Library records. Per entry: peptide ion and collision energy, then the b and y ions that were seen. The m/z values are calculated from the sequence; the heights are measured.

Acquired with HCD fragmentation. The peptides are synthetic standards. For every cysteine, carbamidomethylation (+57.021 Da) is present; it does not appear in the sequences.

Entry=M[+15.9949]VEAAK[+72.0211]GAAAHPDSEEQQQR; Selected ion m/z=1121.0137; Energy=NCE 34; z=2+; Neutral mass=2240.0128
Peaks
175.119 / 7 "y1"
247.111 / 9 "b2"
303.178 / 3 "y2"
376.154 / 13 "b3"
431.236 / 4 "y3"
447.191 / 11 "b4"
518.228 / 7 "b5"
559.295 / 8 "y4"
627.279 / 3 "y10^2"
688.337 / 7 "y5"
698.316 / 1 "y12^2"
718.344 / 3 "b6"
733.835 / 2 "y13^2"
762.345 / 6 "y14^2"
775.365 / 2 "b7"
817.380 / 3 "y6"
846.403 / 3 "b8"
862.403 / 6 "y15^2"
897.922 / 4 "y16^2"
904.412 / 30 "y7"
917.440 / 4 "b9"
933.440 / 6 "y17^2"
988.477 / 2 "b10"
997.962 / 4 "y18^2"
1019.439 / 5 "y8"
1047.496 / 3 "y19^2"
1116.492 / 100 "y9"
1125.536 / 5 "b11"
1253.551 / 29 "y10"
1324.588 / 20 "y11"
1337.615 / 1 "b13"
1395.625 / 17 "y12"
1466.662 / 8 "y13"
1523.683 / 29 "y14"
1723.799 / 8 "y15"
1794.837 / 5 "y16"
1865.874 / 2 "y17"

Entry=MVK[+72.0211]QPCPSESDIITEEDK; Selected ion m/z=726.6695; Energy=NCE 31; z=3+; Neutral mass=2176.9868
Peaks
147.113 / 28 "y1"
231.116 / 10 "b2"
262.140 / 38 "y2"
280.149 / 3 "b4^2"
328.675 / 11 "b5^2"
367.682 / 3 "y6^2"
391.182 / 12 "y3"
424.224 / 2 "y7^2"
431.232 / 51 "b3"
500.733 / 3 "b8^2"
520.225 / 18 "y4"
559.291 / 100 "b4"
621.273 / 52 "y5"
656.344 / 10 "b5"
666.284 / 1 "b11^2"
681.817 / 30 "y12^2"
734.357 / 58 "y6"
810.359 / 2 "y14^2"
829.892 / 1 "b14^2"
847.441 / 23 "y7"
962.468 / 10 "y8"
1049.500 / 40 "y9"
1178.542 / 9 "y10"
1216.534 / 3 "b10"
1265.574 / 9 "y11"
1362.627 / 50 "y12"

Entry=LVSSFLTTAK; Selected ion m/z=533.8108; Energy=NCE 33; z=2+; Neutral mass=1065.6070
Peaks
147.113 / 18 "y1"
213.160 / 22 "b2"
218.150 / 7 "y2"
300.192 / 4 "b3"
319.198 / 12 "y3"
420.245 / 19 "y4"
533.329 / 10 "y5"
680.398 / 9 "y6"
767.430 / 12 "y7"
854.462 / 100 "y8"
953.530 / 12 "y9"